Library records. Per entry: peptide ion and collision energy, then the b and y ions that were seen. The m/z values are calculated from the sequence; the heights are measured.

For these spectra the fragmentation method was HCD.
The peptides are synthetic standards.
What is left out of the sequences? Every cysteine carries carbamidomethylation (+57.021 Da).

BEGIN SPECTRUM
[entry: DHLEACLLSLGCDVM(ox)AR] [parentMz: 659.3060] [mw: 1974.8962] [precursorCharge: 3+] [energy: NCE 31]
Mz 175.119 Int 4 [y1]
Mz 246.156 Int 5 [y2]
Mz 253.093 Int 11 [b2]
Mz 363.647 Int 9 [b6(2+)]
Mz 366.177 Int 8 [b3]
Mz 384.162 Int 7 [y6(2+)]
Mz 393.191 Int 9 [y3]
Mz 412.673 Int 3 [y7(2+)]
Mz 420.189 Int 10 [b7(2+)]
Mz 469.215 Int 6 [y8(2+)]
Mz 476.731 Int 4 [b8(2+)]
Mz 492.260 Int 13 [y4]
Mz 495.220 Int 10 [b4]
Mz 512.731 Int 2 [y9(2+)]
Mz 520.247 Int 10 [b9(2+)]
Mz 566.257 Int 19 [b5]
Mz 605.300 Int 1 [b11(2+)]
Mz 607.287 Int 21 [y5]
Mz 726.288 Int 64 [b6]
Mz 767.317 Int 25 [y6]
Mz 824.339 Int 100 [y7]
Mz 839.372 Int 64 [b7]
Mz 937.423 Int 17 [y8]
Mz 952.456 Int 17 [b8]
Mz 1024.455 Int 34 [y9]
Mz 1039.488 Int 12 [b9]
Mz 1137.539 Int 4 [y10]
Mz 1209.593 Int 1 [b11]
END SPECTRUM

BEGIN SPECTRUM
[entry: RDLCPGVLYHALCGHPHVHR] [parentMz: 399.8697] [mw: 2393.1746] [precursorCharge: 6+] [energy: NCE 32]
Mz 175.119 Int 52 [y1]
Mz 206.127 Int 2 [y3(2+)]
Mz 272.135 Int 100 [b2]
Mz 274.656 Int 23 [y4(2+)]
Mz 312.178 Int 22 [y2]
Mz 323.183 Int 35 [y5(2+)]
Mz 385.219 Int 51 [b3]
Mz 391.712 Int 7 [y6(2+)]
Mz 411.246 Int 36 [y3]
Mz 440.888 Int 17 [y11(3+)]
Mz 495.242 Int 6 [y12(3+)]
Mz 532.937 Int 2 [y13(3+)]
Mz 545.250 Int 22 [b4]
Mz 548.305 Int 22 [y4]
Mz 556.780 Int 13 [y9(2+)]
Mz 584.967 Int 3 [y15(3+)]
Mz 592.299 Int 23 [y10(2+)]
Mz 645.358 Int 66 [y5]
Mz 660.828 Int 14 [y11(2+)]
Mz 698.364 Int 15 [b12(2+)]
Mz 699.324 Int 12 [b6]
Mz 742.360 Int 5 [y12(2+)]
Mz 782.417 Int 2 [y6]
Mz 839.438 Int 9 [y7]
Mz 999.469 Int 7 [y8]
Mz 1112.553 Int 4 [y9]
Mz 1183.590 Int 5 [y10]
END SPECTRUM

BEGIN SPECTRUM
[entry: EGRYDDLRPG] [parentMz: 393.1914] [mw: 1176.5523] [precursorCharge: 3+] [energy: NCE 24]
Mz 173.092 Int 51 [y2]
Mz 221.642 Int 5 [y4(2+)]
Mz 279.156 Int 3 [y5(2+)]
Mz 329.193 Int 100 [y3]
Mz 343.172 Int 1 [b3]
Mz 368.648 Int 1 [b6(2+)]
Mz 442.277 Int 70 [y4]
Mz 496.251 Int 3 [y8(2+)]
Mz 503.241 Int 3 [b8(2+)]
Mz 506.236 Int 1 [b4]
Mz 524.762 Int 21 [y9(2+)]
Mz 557.304 Int 44 [y5]
Mz 621.263 Int 1 [b5]
Mz 672.331 Int 7 [y6]
Mz 736.290 Int 2 [b6]
END SPECTRUM

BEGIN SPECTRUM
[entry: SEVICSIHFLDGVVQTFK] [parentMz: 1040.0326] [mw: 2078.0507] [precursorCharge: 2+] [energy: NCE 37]
Mz 147.113 Int 30 [y1]
Mz 217.082 Int 100 [b2]
Mz 294.181 Int 30 [y2]
Mz 316.150 Int 85 [b3]
Mz 395.229 Int 23 [y3]
Mz 429.234 Int 20 [b4]
Mz 523.287 Int 12 [y4]
Mz 622.356 Int 11 [y5]
Mz 676.297 Int 6 [b6]
Mz 778.446 Int 18 [y7]
Mz 893.473 Int 10 [y8]
Mz 926.440 Int 21 [b8]
Mz 1006.557 Int 11 [y9]
Mz 1073.508 Int 9 [b9]
Mz 1153.625 Int 11 [y10]
Mz 1186.593 Int 10 [b10]
Mz 1290.684 Int 15 [y11]
Mz 1301.620 Int 10 [b11]
Mz 1358.641 Int 11 [b12]
Mz 1457.709 Int 10 [b13]
Mz 1556.778 Int 5 [b14]
END SPECTRUM

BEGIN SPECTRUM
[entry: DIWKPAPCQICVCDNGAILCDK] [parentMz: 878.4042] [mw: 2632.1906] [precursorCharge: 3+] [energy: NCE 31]
Mz 147.113 Int 19 [y1]
Mz 229.118 Int 42 [b2]
Mz 262.140 Int 31 [y2]
Mz 415.198 Int 23 [b3]
Mz 422.170 Int 89 [y3]
Mz 535.254 Int 100 [y4]
Mz 543.293 Int 4 [b4]
Mz 548.766 Int 7 [b9(2+)]
Mz 605.308 Int 5 [b10(2+)]
Mz 648.339 Int 45 [y5]
Mz 685.323 Int 6 [b11(2+)]
Mz 711.382 Int 54 [b6]
Mz 719.376 Int 17 [y6]
Mz 776.397 Int 35 [y7]
Mz 890.440 Int 31 [y8]
Mz 961.915 Int 6 [y16(2+)]
Mz 968.466 Int 18 [b8]
Mz 1005.467 Int 34 [y9]
Mz 1045.960 Int 4 [y18(2+)]
Mz 1096.524 Int 35 [b9]
Mz 1165.498 Int 75 [y10]
Mz 1209.609 Int 17 [b10]
Mz 1264.566 Int 30 [y11]
Mz 1369.639 Int 4 [b11]
Mz 1424.597 Int 38 [y12]
Mz 1468.708 Int 7 [b12]
Mz 1537.681 Int 8 [y13]
END SPECTRUM

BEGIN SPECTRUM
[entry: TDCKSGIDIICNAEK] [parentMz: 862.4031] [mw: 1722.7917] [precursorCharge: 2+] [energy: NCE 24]
Mz 147.113 Int 6 [y1]
Mz 276.155 Int 3 [y2]
Mz 347.193 Int 4 [y3]
Mz 377.113 Int 12 [b3]
Mz 461.235 Int 6 [y4]
Mz 505.208 Int 7 [b4]
Mz 592.240 Int 10 [b5]
Mz 621.266 Int 18 [y5]
Mz 674.350 Int 14 [y12(2+)]
Mz 724.829 Int 4 [b13(2+)]
Mz 734.350 Int 14 [y6]
Mz 754.366 Int 100 [y13(2+)]
Mz 762.345 Int 10 [b7]
Mz 789.350 Int 6 [b14(2+)]
Mz 811.879 Int 8 [y14(2+)]
Mz 847.434 Int 16 [y7]
Mz 877.372 Int 11 [b8]
Mz 962.461 Int 24 [y8]
Mz 990.456 Int 7 [b9]
Mz 1075.545 Int 4 [y9]
Mz 1103.540 Int 9 [b10]
Mz 1132.567 Int 20 [y10]
Mz 1219.599 Int 45 [y11]
Mz 1263.571 Int 3 [b11]
Mz 1347.694 Int 3 [y12]
Mz 1448.651 Int 3 [b13]
Mz 1577.693 Int 3 [b14]
END SPECTRUM

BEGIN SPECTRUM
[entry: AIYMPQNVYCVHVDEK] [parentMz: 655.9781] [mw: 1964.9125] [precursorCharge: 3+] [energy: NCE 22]
Mz 185.128 Int 14 [b2]
Mz 276.155 Int 4 [y2]
Mz 348.192 Int 22 [b3]
Mz 391.182 Int 1 [y3]
Mz 479.232 Int 5 [b4]
Mz 525.240 Int 1 [y8(2+)]
Mz 627.310 Int 1 [y5]
Mz 631.795 Int 1 [y10(2+)]
Mz 695.825 Int 1 [y11(2+)]
Mz 726.378 Int 1 [y6]
Mz 744.351 Int 100 [y12(2+)]
Mz 809.871 Int 22 [y13(2+)]
Mz 845.889 Int 1 [b14(2+)]
Mz 886.409 Int 1 [y7]
Mz 891.403 Int 60 [y14(2+)]
Mz 1049.472 Int 3 [y8]
END SPECTRUM

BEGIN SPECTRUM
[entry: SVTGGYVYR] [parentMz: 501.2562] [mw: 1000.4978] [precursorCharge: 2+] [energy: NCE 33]
Mz 175.119 Int 32 [y1]
Mz 187.108 Int 50 [b2]
Mz 288.155 Int 7 [b3]
Mz 338.182 Int 12 [y2]
Mz 357.682 Int 2 [y6(2+)]
Mz 408.206 Int 8 [y7(2+)]
Mz 437.251 Int 14 [y3]
Mz 600.314 Int 9 [y4]
Mz 657.336 Int 27 [y5]
Mz 714.357 Int 51 [y6]
Mz 815.405 Int 100 [y7]
END SPECTRUM